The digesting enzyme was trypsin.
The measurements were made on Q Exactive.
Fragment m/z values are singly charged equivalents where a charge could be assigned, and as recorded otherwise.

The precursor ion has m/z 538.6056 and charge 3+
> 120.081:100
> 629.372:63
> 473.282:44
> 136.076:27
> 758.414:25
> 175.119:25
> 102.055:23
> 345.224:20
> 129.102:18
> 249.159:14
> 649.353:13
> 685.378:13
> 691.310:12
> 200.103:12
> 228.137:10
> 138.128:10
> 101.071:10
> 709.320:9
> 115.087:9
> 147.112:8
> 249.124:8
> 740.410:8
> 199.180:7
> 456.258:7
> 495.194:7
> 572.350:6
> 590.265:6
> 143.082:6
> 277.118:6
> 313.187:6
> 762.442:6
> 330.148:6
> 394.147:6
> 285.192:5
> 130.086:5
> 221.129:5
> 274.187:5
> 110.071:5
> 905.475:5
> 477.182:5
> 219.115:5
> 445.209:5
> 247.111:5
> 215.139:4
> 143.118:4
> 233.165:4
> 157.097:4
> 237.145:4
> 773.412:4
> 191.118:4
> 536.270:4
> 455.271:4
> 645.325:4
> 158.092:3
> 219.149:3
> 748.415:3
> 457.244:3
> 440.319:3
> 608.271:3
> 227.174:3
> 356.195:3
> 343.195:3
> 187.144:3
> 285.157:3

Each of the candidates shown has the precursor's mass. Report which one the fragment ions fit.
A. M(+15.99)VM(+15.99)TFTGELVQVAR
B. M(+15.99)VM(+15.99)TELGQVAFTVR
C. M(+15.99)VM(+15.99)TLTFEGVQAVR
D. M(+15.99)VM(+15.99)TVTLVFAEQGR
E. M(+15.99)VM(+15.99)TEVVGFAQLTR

C fits best.

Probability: 99%
Marked peaks: 175.119 -> y1 | 274.187 -> y2 | 345.224 -> y3 | 473.282 -> y4 | 237.145 -> y4++ | 572.350 -> y5 | 629.372 -> y6 | 758.414 -> y7 | 905.475 -> y8 | 247.111 -> b2 | 394.147 -> b3 | 495.194 -> b4 | 608.271 -> b5 | 709.320 -> b6 | 158.092 -> y1-NH3 | 455.271 -> y4-H2O | 456.258 -> y4-NH3 | 740.410 -> y7-H2O | 330.148 -> b3-CH4SO | 477.182 -> b4-H2O | 590.265 -> b5-H2O | 645.325 -> b6-CH4SO | 691.310 -> b6-H2O | 219.115 -> a2 | 129.102 -> int(GV-CO) | 157.097 -> int(GV) | 187.144 -> int(TL-CO) | 200.103 -> int(QA) | 215.139 -> int(TL) | 221.129 -> int(TF-CO) | 249.124 -> int(TF) | 277.118 -> int(FE) | 285.157 -> int(GVQ) | 356.195 -> int(GVQA) | 101.071 -> imm Q | 102.055 -> imm E | 120.081 -> imm F